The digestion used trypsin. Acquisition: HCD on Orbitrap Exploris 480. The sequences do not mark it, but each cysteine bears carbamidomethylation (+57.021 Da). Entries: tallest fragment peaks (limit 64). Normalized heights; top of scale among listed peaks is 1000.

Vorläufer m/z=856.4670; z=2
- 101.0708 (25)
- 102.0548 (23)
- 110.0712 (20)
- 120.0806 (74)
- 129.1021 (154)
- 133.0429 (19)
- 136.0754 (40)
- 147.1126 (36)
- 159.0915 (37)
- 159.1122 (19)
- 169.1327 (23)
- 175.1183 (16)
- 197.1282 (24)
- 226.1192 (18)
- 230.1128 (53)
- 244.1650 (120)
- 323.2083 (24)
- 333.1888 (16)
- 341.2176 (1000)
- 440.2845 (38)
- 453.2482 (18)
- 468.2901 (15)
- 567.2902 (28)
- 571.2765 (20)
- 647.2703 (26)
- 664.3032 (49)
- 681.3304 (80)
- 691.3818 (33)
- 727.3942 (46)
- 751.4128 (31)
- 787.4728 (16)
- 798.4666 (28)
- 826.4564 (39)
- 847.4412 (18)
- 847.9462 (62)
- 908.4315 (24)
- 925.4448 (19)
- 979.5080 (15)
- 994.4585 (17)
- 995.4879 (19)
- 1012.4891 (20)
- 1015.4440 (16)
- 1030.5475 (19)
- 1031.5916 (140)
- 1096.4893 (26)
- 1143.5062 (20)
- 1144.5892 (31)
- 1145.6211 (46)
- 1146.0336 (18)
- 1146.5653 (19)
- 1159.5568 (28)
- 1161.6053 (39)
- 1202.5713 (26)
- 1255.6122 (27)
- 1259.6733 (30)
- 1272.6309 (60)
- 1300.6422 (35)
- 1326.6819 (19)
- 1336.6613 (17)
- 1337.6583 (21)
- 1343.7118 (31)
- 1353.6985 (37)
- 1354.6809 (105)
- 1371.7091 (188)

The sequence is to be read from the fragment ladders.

From precursor m/z 856.4670 and charge 2+, the neutral mass comes to 1710.919 Da.

Reading the y ions from the C-terminus, with water plus a proton (19.018) as the start:
y1 147.1126: +128.0948 = K
y2 244.1650: +97.0524 = P
y3 341.2176: +97.0526 = P
y4 440.2845: +99.0669 = V
y ion 787.4728: +347.1883 = a gap, left open
y ion 1031.5916: +244.1188 = maybe F + P, or L/I + M; order not shown
y ion 1145.6211: +114.0295 = N
y ion 1259.6733: +114.0522 = N
MH+ exceeds the last y ion by 452.25, corresponding to a gap, left open

For the b series, read from the N-terminus and start from a proton (1.007):
b ion 453.2482: +452.2409 = a gap, left open
b ion 567.2902: +114.0420 = N
b ion 681.3304: +114.0402 = N
b ion 925.4448: +244.1144 = maybe F + P, or L/I + M; order not shown
b ion 1012.4891: +87.0443 = S
b ion 1159.5568: +147.0677 = F
b ion 1272.6309: +113.0741 = L/I
b ion 1371.7091: +99.0782 = V
Going from the last b ion to the whole peptide (MH+ minus water): 322.21 = a gap, left open

Putting the steps together: [452.2409]NN[244.1144]SFLVPPK. This is not a full sequence. Each L may be isoleucine.

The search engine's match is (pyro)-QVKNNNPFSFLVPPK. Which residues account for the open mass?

452.2409 Da is (pyro)-QVKN, whose residues add up to 452.238.
244.1144 Da is PF, whose residues add up to 244.121.
The peptide's calculated mass is 1710.909 Da.

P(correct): 99%
Fragment annotation:
* 147.1126 = y1+ +K
* 244.1650 = y2+ +P
* 341.2176 = y3+ +P
* 440.2845 = y4+ +V
* 787.4728 = y7+ +SFL
* 1031.5916 = y9+ +PF
* 1145.6211 = y10+ +N
* 1259.6733 = y11+ +N
* 751.4128 = y13++ +KN
* 453.2482 = b4+
* 567.2902 = b5+ +N
* 681.3304 = b6+ +N
* 925.4448 = b8+ +PF
* 1012.4891 = b9+ +S
* 1159.5568 = b10+ +F
* 1272.6309 = b11+ +L
* 1371.7091 = b12+ +V
* 129.1021 = y1-H2O+
* 323.2083 = y3-H2O+
* 664.3032 = b6-NH3+
* 908.4315 = b8-NH3+
* 994.4585 = b9-H2O+
* 571.2765 = b10-H2O++
* 1255.6122 = b11-NH3+
* 1353.6985 = b12-H2O+
* 1354.6809 = b12-NH3+
* 1343.7118 = a12+
* 847.4412 = parent-H2O++
* 847.9462 = parent-NH3++
* 169.1327 = internal VP-CO
* 197.1282 = internal VP
* 691.3818 = internal PFSFLV
* 101.0708 = immonium Q
* 120.0806 = immonium F